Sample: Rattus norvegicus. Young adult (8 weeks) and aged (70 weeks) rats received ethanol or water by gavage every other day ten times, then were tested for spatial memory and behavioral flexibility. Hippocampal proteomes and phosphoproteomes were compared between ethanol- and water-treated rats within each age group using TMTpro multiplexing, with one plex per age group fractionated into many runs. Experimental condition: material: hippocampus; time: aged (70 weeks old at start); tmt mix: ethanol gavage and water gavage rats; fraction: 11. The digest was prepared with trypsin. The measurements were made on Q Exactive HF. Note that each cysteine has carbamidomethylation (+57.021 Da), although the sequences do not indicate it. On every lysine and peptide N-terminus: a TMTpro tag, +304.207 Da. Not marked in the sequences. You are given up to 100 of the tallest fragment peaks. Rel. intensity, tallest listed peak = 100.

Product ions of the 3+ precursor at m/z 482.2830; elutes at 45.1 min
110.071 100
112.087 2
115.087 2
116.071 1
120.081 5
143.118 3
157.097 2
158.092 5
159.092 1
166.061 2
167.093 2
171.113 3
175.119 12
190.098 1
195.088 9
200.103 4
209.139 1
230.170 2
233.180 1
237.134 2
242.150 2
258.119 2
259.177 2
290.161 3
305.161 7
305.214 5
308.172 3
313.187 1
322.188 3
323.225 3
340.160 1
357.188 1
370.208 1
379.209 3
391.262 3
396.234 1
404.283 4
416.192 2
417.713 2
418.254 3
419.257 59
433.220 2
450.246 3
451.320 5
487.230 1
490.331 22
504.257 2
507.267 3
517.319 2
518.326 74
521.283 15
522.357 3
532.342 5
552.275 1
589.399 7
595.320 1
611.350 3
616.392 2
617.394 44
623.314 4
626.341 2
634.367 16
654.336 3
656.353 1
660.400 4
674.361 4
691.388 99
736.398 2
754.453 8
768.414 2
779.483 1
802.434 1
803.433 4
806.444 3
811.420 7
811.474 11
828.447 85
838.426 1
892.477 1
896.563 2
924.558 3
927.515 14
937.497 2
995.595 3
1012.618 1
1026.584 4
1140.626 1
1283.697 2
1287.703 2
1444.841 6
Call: NVVHGLAQFR
Chance of being right: 0.99
Runners-up: none found
PTMs: only the fixed ones
Formula: C59[13C]7H106N18[15N]2O16
Calculated mass: 1443.8271 Da
Matched intensity: 87%
Bond coverage: 9 of 9
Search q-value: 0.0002
Observed mass: 1443.827 Da
Order not fixed by the main ion series: none
Annotation: 110.07 H immonium | 112.09 R-NH3 immonium | 120.08 F immonium | 143.12 GL-CO internal | 158.09 y(1)-NH3 | 167.09 HG-CO internal | 171.11 GL internal | 175.12 y(1) | 195.09 HG internal | 200.10 AQ internal | 209.14 VH-CO internal | 237.13 VH internal | 242.15 GLA internal | 305.16 y(2)-NH3 | 305.21 intact tag | 308.17 HGL internal | 313.19 LAQ internal | 322.19 y(2) | 370.21 GLAQ internal | 379.21 HGLA internal | 391.26 a(1) | 419.26 b(1) | 433.22 y(3)-NH3 | 450.25 y(3) | 490.33 a(2) | 504.26 y(4)-NH3 | 518.33 b(2) | 521.28 y(4) | 589.40 a(3) | 617.39 b(3) | 634.37 y(5) | 674.36 y(6)-NH3 | 691.39 y(6) | 754.45 b(4) | 811.42 y(7)-NH3 | 811.47 b(5) | 828.45 y(7) | 896.56 a(6) | 924.56 b(6) | 927.52 y(8) | 995.60 b(7) | 1026.58 y(9) | 1444.84 precursor